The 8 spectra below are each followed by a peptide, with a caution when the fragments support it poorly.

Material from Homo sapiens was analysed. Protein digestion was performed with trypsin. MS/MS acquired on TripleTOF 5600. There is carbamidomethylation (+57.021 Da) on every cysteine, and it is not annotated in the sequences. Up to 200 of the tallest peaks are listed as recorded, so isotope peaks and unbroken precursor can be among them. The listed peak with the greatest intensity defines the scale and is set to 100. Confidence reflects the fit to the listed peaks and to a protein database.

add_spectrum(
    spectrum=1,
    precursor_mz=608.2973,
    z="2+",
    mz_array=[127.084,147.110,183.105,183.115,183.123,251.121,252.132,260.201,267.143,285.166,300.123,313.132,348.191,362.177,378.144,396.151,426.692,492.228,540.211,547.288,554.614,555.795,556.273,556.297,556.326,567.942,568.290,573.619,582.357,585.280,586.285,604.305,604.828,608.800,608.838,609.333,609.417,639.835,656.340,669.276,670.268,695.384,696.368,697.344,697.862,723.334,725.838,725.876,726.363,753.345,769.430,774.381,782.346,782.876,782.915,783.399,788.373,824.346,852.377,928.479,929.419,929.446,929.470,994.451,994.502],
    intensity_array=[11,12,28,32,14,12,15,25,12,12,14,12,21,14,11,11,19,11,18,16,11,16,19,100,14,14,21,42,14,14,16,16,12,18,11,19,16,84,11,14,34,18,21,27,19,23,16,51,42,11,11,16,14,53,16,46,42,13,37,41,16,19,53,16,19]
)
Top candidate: unassigned

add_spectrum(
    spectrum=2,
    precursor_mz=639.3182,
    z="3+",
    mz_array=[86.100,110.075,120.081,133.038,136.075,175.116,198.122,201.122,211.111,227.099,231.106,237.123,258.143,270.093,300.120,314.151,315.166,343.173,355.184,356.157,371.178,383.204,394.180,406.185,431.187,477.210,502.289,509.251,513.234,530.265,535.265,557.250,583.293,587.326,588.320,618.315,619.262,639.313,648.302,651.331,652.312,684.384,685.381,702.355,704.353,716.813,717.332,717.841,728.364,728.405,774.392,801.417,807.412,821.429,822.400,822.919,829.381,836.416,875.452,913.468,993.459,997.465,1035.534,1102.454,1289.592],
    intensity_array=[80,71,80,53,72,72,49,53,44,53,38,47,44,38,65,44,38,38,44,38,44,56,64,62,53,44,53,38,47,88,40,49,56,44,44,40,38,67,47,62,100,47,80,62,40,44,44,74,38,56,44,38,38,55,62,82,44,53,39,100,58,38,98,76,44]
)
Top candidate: unidentified

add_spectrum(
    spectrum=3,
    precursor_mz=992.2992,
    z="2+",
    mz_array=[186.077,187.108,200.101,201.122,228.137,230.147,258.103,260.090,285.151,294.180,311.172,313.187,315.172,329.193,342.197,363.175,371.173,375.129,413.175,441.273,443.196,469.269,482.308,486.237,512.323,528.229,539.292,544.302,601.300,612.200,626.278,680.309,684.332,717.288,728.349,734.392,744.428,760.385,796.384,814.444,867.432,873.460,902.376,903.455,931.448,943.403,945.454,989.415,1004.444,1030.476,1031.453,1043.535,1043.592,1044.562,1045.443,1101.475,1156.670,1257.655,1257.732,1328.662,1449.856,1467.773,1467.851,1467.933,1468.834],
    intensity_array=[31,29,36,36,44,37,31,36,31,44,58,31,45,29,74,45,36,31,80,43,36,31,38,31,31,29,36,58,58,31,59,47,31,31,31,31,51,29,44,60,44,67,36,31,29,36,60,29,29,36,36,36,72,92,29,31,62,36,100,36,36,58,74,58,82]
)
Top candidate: unassigned

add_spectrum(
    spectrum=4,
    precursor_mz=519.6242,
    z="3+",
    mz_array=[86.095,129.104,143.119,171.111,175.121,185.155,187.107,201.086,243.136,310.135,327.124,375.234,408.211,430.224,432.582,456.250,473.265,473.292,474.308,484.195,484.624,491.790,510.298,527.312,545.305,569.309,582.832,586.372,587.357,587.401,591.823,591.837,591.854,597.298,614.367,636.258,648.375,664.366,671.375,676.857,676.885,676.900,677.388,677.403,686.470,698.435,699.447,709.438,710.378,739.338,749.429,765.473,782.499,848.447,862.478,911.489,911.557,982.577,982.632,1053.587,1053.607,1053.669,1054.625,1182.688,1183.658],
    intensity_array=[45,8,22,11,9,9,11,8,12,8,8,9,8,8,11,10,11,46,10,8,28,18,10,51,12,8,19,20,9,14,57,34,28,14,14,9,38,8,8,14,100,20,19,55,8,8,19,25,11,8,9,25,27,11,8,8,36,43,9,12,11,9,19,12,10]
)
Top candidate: unassigned

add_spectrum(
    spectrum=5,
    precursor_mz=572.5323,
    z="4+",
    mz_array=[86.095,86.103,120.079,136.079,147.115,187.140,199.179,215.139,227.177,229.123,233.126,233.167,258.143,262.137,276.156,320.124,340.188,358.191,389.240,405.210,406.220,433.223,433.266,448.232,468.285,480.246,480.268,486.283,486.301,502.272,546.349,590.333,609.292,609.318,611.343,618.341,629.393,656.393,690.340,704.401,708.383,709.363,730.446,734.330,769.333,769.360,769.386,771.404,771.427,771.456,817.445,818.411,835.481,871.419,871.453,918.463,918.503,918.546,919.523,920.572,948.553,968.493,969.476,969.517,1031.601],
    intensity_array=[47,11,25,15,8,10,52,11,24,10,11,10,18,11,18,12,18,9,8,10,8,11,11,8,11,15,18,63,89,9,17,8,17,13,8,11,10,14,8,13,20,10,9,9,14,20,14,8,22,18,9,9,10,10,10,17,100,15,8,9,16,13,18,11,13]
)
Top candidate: no confident match

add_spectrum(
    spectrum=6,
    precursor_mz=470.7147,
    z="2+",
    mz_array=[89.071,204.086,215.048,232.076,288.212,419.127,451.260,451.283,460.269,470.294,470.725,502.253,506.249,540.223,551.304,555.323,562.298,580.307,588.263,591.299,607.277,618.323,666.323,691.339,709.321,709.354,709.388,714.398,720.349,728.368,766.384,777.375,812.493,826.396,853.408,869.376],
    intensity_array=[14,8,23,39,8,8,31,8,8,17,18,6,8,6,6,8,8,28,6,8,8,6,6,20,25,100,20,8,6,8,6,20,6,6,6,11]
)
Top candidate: ACEEYLR
ID confidence: probable, 90%
Labelled peaks: 451.260: y3, 580.307: y4, 709.354: y5, 869.376: y6, 232.076: b2, 562.298: y4-18, 691.339: y5-18

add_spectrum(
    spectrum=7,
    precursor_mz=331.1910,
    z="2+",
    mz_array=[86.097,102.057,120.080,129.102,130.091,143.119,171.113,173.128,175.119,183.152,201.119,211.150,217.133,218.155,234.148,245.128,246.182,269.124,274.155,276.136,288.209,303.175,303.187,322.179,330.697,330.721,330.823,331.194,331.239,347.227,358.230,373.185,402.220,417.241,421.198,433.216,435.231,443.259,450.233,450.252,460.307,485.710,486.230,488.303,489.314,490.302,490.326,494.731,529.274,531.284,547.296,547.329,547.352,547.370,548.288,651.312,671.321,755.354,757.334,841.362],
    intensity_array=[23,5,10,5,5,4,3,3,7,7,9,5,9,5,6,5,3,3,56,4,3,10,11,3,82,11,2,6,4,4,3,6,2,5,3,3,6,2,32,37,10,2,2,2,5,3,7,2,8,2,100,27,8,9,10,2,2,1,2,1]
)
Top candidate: no confident match

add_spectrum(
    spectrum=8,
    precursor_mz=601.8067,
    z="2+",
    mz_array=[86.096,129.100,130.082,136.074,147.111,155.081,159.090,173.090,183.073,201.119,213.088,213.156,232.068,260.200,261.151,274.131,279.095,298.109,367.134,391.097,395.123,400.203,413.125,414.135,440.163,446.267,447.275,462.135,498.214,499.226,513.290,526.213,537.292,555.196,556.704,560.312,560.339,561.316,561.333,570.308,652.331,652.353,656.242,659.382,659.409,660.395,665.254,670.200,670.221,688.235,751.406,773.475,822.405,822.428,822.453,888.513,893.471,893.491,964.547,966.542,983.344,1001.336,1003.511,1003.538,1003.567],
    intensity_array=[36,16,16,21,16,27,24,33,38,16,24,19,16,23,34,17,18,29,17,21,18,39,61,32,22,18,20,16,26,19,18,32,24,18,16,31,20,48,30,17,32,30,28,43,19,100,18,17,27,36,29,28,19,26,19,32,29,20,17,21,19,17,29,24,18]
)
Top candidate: unidentified